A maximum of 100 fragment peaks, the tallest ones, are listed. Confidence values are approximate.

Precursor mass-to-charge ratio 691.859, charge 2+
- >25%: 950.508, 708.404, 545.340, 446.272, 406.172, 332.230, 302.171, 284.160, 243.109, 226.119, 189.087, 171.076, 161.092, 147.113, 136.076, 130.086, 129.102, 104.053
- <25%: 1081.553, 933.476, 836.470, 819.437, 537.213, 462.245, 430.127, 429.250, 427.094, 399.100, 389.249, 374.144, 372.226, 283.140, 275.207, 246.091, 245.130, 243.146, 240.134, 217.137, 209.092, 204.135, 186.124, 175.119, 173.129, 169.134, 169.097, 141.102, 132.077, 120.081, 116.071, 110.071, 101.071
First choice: TSLMNQYVNK(+57.02)K (0.70)
What each peak is: 101.071 is Q immonium | 104.053 is M immonium | 129.102 is y1-H2O | 130.086 is y1-NH3 | 136.076 is Y immonium | 147.113 is y1 | 161.092 is a2 | 171.076 is b2-H2O | 189.087 is b2 | 217.137 is internal LM-CO | 243.109 is internal NQ | 245.130 is internal LM | 246.091 is internal MN | 284.160 is b3-H2O | 302.171 is b3 | 332.230 is y2 | 406.172 is internal NQY | 429.250 is y3-NH3 | 446.272 is y3 | 537.213 is internal MNQY | 545.340 is y4 | 708.404 is y5 | 819.437 is y6-NH3 | 836.470 is y6 | 933.476 is y7-NH3 | 950.508 is y7 | 1081.553 is y8

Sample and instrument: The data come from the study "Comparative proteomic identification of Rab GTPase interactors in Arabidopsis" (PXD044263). The sample analysed here came from Arabidopsis thaliana. Conditions of this sample: strain: Col-0; material: roots; treatment: naphthyl acetic acid; dose: 5 µM; time: 3 days after treatment (17 days growth); medium: 0.3x Murashige and Skoog, 1% sucrose, liquid; extract: anti-GFP co-immunoprecipitation of crosslinked microsomes. Enzyme: trypsin. These spectra were measured on Q Exactive.